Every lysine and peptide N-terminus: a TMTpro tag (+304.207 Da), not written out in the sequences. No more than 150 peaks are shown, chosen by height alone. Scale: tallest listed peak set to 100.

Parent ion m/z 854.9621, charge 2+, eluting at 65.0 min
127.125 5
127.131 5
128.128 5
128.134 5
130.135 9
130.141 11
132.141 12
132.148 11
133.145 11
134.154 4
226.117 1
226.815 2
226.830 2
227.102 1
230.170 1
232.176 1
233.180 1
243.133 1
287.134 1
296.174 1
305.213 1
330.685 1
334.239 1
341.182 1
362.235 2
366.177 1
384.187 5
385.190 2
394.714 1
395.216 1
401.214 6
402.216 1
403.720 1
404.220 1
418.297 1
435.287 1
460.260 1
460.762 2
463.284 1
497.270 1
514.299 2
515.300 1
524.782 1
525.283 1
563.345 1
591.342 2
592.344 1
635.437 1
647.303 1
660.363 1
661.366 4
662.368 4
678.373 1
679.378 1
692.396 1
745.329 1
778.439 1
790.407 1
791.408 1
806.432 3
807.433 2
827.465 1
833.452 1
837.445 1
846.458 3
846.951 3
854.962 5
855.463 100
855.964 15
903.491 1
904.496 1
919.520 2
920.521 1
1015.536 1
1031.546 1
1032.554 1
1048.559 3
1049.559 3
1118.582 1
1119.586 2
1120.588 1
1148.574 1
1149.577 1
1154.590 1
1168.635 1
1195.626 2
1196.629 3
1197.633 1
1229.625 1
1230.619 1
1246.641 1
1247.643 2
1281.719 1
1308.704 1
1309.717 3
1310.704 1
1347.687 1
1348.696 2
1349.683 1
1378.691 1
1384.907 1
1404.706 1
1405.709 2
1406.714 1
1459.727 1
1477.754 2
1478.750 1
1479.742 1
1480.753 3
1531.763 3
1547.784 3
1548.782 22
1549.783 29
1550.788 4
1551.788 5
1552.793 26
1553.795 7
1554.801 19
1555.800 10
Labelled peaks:
y3 +PER 401.214
y4 +L 514.299
y5 +F 661.366
y6 +E 790.407
y7 +L 903.491
y8 +Q 1031.546
y9 +S 1118.582
y10 +Q 1246.641
y11 +T 1347.687
b1 +G 362.235
b2 +T 463.284
b3 +Q 591.342
b4 +S 678.373
b5 +Q 806.432
b6 +L 919.520
b7 +E 1048.559
b8 +F 1195.626
b9 +L 1308.704
y2-NH3 287.134
y3-NH3 384.187
y4-NH3 497.270
y10-NH3 1229.625
b4-H2O 660.363
a1 334.239
a2 435.287
a3 563.345
a5 778.439
precursor 2+ 854.962
whole tag 305.213
reporter ion 127.125
reporter ion 127.131
reporter ion 128.128
reporter ion 128.134
reporter ion 130.135
reporter ion 130.141
reporter ion 132.141
reporter ion 132.148
reporter ion 133.145
reporter ion 134.154
y3-NH3 isotope 385.190
y3 isotope 402.216
y4 isotope 515.300
b3 isotope 592.344
b4 isotope 679.378
b5 isotope 807.433
y7 isotope 904.496
b6 isotope 920.521
y8 isotope 1032.554
b7 isotope 1049.559
b8 isotope 1196.629
b8 2nd isotope 1197.633
y10-NH3 isotope 1230.619
Candidate sequences: {"GTQSQLEFLPER": 0.99}
Modified residues: only the fixed ones; Molecular formula: C69[13C]7H122N18[15N]2O24; Explained intensity: 33%; Bond coverage: 9 of 11; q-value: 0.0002; Precursor neutral mass: 1707.910 Da

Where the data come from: Sample from Bdellovibrio bacteriovorus HD100. Recorded for this sample: strain: HD100 and K-12 MG1655; material: cell pellet; genotype: wild type; medium: Ca/HEPES buffer. Digestion of the proteins employed trypsin. These spectra were measured on Orbitrap Fusion Lumos.